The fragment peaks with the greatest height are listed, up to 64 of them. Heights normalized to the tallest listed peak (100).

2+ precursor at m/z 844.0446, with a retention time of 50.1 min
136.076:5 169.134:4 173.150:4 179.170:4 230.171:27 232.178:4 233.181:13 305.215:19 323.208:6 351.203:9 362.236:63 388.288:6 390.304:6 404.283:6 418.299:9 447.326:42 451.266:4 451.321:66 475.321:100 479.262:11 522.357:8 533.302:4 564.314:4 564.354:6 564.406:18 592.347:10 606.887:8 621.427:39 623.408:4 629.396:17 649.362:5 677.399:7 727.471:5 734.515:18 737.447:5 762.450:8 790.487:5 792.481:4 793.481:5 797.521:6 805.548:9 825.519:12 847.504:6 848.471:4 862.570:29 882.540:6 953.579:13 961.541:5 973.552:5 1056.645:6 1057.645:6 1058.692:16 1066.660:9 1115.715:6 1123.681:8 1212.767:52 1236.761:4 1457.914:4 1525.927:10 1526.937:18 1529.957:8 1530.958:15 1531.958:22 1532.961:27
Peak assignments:
intact tag 305.22
int PGPV 351.20
b1 362.24
a2 447.33
y1 451.32
b2 475.32
int PGPVGA 479.26
y2 564.41
y10^2+ 606.89
y3 621.43
b4 629.40
y4 734.52
a6 797.52
y5 805.55
b6 825.52
y6 862.57
b7 882.54
b8 953.58
y8 1058.69
b9 1066.66
y9 1115.72
b10 1123.68
y10 1212.77
b11 1236.76
First choice: [TMTpro]-GLPGPVGALGLK[TMTpro]
Reliability: 0.99
Elemental formula: C66[13C]14H137N15[15N]4O19 | Monoisotopic mass: 1686.0689 Da | Precursor mass error: +3.4 ppm | Matched intensity: 65% | Cleavages seen: 10 of 11 | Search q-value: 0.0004 | Protein match: Collagen alpha-1(V) chain (COL5A1, P20908) | Observed mass: 1686.075 Da | Order not shown by the fragments: P5-V6

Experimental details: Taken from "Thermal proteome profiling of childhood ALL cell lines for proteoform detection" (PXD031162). Sample origin: Homo sapiens. Sample details: material: cells; health: childhood B cell precursor acute lymphoblastic leukemia; extract: soluble protein after heat treatment; fraction: 56. Protease for the digest: trypsin. Tandem mass spectra were obtained on Q Exactive HF by means of HCD fragmentation.